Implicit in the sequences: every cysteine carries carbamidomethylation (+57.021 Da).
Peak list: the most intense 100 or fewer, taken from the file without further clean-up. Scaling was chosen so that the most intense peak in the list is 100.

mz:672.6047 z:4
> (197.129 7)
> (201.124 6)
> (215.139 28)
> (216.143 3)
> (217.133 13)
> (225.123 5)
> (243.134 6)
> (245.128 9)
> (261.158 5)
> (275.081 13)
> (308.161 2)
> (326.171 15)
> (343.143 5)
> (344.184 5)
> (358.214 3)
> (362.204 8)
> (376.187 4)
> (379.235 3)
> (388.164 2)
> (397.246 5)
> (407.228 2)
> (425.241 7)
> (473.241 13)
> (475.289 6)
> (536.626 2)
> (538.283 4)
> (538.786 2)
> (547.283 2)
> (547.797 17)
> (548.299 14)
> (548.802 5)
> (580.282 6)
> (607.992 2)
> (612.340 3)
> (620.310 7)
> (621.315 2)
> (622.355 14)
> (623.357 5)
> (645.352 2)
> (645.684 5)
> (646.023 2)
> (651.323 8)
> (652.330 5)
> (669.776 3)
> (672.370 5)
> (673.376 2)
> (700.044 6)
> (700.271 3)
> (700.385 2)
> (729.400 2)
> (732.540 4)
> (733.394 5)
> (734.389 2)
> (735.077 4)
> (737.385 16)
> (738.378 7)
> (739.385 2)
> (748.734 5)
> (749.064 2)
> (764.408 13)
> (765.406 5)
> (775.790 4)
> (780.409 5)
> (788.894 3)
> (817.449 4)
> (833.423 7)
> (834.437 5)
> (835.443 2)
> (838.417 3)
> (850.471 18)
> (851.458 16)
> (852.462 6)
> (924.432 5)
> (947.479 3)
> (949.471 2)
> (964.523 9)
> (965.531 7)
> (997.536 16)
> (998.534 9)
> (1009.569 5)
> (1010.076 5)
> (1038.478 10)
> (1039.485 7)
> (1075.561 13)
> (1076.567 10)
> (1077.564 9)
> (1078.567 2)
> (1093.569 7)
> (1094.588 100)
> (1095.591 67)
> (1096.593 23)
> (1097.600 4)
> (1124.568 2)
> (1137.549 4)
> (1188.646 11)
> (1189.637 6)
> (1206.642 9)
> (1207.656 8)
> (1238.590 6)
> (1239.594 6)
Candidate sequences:
  EITVSNIHQAICNIPFLDFLTNK (99%)
Mods: only the fixed ones | Formula: C121H191N31O36S | Calculated mass: 2686.3789 Da | Mass error: +4.0 ppm | Source protein: YEATS domain-containing protein 2 (YEATS2, Q9ULM3) | Species: Homo sapiens | Measured neutral mass: 2686.390 Da
What each peak is:
201.124,internal TV
215.139,a2
216.143,a2 isotope
217.133,internal PF-28
225.123,b2-18
243.134,b2
245.128,internal PF
261.158,y2
275.081,internal CN
326.171,b3-18
344.184,b3
358.214,internal IPF
362.204,y3
376.187,internal FLD
388.164,internal ICN
425.241,b4-18
473.241,internal PFLD
475.289,y4
538.283,b10-18^2+
538.786,b10-18^2+ isotope
547.283,b10^2+
547.797,y9^2+
548.299,y9^2+ isotope
548.802,y9^2+ 2nd isotope
620.310,internal PFLDF
621.315,internal PFLDF isotope
622.355,y5
623.357,y5 isotope
733.394,internal PFLDFL
737.385,y6
788.894,b14-17^2+
850.471,y7
997.536,y8
998.534,y8 isotope
1075.561,b10-18
1076.567,b10-18 isotope
1077.564,b10-18 2nd isotope
1078.567,b10-18 3rd isotope
1093.569,b10
1094.588,y9
1095.591,y9 isotope
1096.593,y9 2nd isotope
1097.600,y9 3rd isotope
1188.646,b11-18
1206.642,b11

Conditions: The sample analysed here came from Homo sapiens. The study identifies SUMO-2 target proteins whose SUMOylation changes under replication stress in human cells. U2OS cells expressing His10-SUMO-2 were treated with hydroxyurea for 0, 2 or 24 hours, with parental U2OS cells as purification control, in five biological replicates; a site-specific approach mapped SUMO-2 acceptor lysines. Experimental condition: strain: U2OS; treatment: hydroxyurea; time: 24 h; extract: His10-SUMO-2 conjugate purification (denaturing). Proteins were subjected to digestion with trypsin. Fragmented using HCD.